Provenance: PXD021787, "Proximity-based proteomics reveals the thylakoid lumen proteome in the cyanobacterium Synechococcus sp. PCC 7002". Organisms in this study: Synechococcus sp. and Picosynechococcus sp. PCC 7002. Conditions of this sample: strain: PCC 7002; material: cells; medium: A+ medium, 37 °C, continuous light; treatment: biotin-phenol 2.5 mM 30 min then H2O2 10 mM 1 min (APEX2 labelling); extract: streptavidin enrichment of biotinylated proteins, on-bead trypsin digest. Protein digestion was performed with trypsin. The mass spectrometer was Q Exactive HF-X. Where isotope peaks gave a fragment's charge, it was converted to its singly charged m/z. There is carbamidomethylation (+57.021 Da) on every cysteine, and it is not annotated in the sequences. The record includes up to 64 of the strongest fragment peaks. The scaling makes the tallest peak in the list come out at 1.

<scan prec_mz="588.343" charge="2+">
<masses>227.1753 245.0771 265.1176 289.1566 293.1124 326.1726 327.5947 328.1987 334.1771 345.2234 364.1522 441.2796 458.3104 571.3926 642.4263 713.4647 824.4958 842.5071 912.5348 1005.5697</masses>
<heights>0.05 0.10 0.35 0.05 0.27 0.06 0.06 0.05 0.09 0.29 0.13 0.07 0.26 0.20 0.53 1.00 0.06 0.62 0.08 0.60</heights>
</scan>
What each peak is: LI internal = 227.18; YE-CO internal = 265.12; YE internal = 293.11; y3-NH3 = 328.20; b3 = 334.18; y3 = 345.22; YEA internal = 364.15; y4-NH3 = 441.28; y4 = 458.31; y5 = 571.39; y6 = 642.43; y7 = 713.46; y8-H2O = 824.50; y8 = 842.51; y9 = 1005.57
Suggested sequence: GIYEAALIGLR
ID confidence: firm
Elemental formula: C54H90N14O15; Matched intensity: 93%; Cleavages seen: 7 of 10; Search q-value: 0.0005; Protein: DNA-directed RNA polymerase subunit beta' (rpoC2, B1XHW1); Precursor neutral mass: 1174.671 Da